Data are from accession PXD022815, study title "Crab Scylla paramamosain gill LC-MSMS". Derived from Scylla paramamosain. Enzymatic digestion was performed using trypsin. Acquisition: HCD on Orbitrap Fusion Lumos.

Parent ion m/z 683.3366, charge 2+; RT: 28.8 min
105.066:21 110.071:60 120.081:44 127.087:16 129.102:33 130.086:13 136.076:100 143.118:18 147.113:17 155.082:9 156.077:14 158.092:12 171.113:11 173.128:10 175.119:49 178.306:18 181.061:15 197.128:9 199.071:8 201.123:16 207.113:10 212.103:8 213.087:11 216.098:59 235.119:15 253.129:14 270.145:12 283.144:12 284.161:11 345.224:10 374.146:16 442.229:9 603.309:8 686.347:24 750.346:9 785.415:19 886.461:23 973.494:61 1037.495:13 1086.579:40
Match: SQLSTVM(+15.99)EELGR
How sure: near certain
Calculated mass: 1364.6606 Da; Matched intensity: 38%; Bonds covered: 6 of 11; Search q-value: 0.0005; Protein: C-type lectin domain-containing protein (O3P69_020344, A0AAW0TM25); Location: 140-151; Specificity: one end was not made by the enzyme; Residues whose order the peaks leave open: S1-Q2, S4-V6, L10-G11
Interpreted peaks: y1 at 175.119, y3 at 345.224, y5 at 603.309, y6 at 750.346, y9 at 1037.495, b2 at 216.098, y1-NH3 at 158.092, y6-CH4SO at 686.347, y7-CH4SO at 785.415, y8-CH4SO at 886.461, y9-CH4SO at 973.494, y10-CH4SO at 1086.579, b2-NH3 at 199.071